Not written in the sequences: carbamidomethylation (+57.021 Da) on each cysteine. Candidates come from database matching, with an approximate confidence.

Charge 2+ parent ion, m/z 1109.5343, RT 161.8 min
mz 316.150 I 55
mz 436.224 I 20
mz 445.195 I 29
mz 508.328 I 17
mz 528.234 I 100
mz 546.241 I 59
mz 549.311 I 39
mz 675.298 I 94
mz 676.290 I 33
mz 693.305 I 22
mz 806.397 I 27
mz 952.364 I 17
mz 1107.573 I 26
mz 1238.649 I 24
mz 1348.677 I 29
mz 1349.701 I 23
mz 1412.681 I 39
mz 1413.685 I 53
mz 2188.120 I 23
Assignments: y_4 at 436.224, y_5 at 549.311, y_11 at 1107.573, y_14 at 1412.681, b_3 at 316.150, b_4 at 445.195, b_5 at 546.241, b_6 at 693.305, b_7 at 806.397, y_14-CH4SO at 1348.677, b_5-H2O at 528.234, b_6-H2O at 675.298, y_14 13C at 1413.685
Leading candidate: [Formyl]-STVETFISSMTATADVLAM[Oxidation]AK (low, 40%)

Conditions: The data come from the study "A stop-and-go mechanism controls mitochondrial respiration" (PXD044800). This sample is of Saccharomyces cerevisiae origin. Sample conditions: material: mitochondria. Protease used: trypsin. Instrument: Orbitrap Exploris 480.